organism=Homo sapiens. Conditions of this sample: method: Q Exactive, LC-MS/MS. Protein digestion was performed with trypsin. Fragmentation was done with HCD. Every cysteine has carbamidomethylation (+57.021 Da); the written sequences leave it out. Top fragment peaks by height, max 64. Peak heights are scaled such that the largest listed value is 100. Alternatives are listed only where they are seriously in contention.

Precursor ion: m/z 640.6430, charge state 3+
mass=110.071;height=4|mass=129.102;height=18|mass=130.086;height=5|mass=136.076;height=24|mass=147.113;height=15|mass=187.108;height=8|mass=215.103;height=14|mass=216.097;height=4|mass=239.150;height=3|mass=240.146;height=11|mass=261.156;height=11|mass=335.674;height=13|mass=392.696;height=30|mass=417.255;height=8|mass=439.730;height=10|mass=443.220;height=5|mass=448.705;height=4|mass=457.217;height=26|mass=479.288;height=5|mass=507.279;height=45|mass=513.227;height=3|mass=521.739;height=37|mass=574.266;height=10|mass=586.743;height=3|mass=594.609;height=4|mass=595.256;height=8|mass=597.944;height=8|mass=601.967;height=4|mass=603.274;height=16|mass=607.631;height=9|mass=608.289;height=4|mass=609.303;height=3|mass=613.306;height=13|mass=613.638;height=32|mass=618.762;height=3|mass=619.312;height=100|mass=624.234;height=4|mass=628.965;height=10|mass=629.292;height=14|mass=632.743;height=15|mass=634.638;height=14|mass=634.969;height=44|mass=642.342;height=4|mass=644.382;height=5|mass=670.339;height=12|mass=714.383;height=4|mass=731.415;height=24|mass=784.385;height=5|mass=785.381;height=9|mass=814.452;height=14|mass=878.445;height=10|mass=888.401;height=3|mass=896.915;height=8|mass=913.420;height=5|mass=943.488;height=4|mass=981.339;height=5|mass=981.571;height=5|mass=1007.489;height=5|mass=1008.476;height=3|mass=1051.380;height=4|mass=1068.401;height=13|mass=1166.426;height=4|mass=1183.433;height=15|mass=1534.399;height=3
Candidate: VRNHYNEEM[+15.9949]SNLRNK - 0.99
Modified residues: oxidation on M9 | Chemical formula: C78H126N28O27S | Theoretical neutral mass: 1918.9068 Da | Error: +0.2 ppm | Matched intensity: 65% | From protein: Desmoplakin (DSP, P15924) | Residues: 1195-1209 | Species: Homo sapiens | Residues whose order the peaks leave open: V1-H4, N11-L12
What each peak is: immonium H (110.071), y1-H2O (129.102), y1-NH3 (130.086), immonium Y (136.076), y1 (147.113), b2-NH3 (239.150), y2 (261.156), b5(2+) (335.674), b6(2+) (392.696), y3 (417.255), y7(2+) (439.730), b7-NH3(2+) (448.705), b7(2+) (457.217), b4 (507.279), b8-NH3(2+) (513.227), b8(2+) (521.739), b9-NH3(2+) (586.743), b9(2+) (595.256), precursor-CH4SO(3+) (619.312), precursor-H2O(3+) (634.638), precursor-NH3(3+) (634.969), a5 (642.342), y5 (644.382), b5 (670.339), y6-NH3 (714.383), y6 (731.415), b6 (784.385), y7-CH4SO (814.452), y7 (878.445), b7 (913.420), y8 (1007.489)